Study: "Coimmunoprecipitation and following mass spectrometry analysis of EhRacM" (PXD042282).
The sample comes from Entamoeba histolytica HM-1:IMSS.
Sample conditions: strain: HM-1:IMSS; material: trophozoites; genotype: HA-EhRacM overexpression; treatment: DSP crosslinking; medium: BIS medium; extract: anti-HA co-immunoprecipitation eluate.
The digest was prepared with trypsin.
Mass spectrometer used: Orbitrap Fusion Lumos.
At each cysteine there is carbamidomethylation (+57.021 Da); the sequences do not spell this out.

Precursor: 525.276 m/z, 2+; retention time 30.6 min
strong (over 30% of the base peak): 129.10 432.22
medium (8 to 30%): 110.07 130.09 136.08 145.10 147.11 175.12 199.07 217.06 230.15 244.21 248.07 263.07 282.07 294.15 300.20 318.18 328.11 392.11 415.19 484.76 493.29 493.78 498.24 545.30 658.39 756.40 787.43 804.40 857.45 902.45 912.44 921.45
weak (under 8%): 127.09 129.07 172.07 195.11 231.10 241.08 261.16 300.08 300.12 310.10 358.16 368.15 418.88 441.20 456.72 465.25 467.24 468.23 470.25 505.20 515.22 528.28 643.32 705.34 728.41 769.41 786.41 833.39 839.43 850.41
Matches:
1. KAQEWIM(ox)K 99%
Mods: oxidation on M7
Monoisotopic mass: 1048.5376 Da
Backbone bonds with an ion: 5 of 7
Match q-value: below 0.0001
Protein match: Uncharacterized protein (EHI_142210, C4LW65)
Neutral mass: 1048.537 Da
Interpreted peaks: y(1)-H2O (129.10) | y(1)-NH3 (130.09) | y(1) (147.11) | y(2)-CH4SO (230.15) | y(2) (294.15) | a(3) (300.20) | b(5) (643.32) | a(6) (728.41) | b(6) (756.40) | y(6)-CH4SO (786.41) | y(6)-NH3 (833.39) | y(6) (850.41) | y(7)-CH4SO (857.45) | y(7) (921.45)
Probable second peptide in the scan: M(ox)DELINGNK (2+, m/z 525.25): y(2) (261.16) | b(2) (263.07) | y(3) (318.18) | b(3) (392.11) | y(4) (432.22) | b(4) (505.20) | y(5) (545.30) | y(6) (658.39) | y(7) (787.43) | y(8) (902.45)